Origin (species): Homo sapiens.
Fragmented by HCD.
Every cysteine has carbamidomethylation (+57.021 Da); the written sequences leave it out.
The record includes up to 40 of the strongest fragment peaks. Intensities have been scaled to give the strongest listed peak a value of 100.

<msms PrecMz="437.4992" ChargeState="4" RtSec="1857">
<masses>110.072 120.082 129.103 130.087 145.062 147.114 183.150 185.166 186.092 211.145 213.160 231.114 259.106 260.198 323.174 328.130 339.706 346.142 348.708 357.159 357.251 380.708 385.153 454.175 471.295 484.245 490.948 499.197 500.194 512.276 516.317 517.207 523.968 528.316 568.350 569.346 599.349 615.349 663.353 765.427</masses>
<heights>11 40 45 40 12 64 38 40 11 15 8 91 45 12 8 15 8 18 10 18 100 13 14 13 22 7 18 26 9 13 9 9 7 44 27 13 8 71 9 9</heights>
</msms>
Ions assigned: 147.114 y1; 471.295 y4; 568.350 y5; 512.276 y14³⁺; 213.160 b2; 129.103 y1-H2O; 130.087 y1-NH3; 765.427 y7-CH4SO; 185.166 a2; 323.174 internal PPQ; 110.072 immonium H
Ranked matches:
#1 LVGGKLNVHM(ox)NPPQVK: 90%
PTMs: oxidation on M10
Monoisotopic mass: 1745.9611 Da
Precursor mass error: +3.8 ppm
Neutral mass: 1745.968 Da
Residues whose order the peaks leave open: L1-V2, G3-N11, P13-V15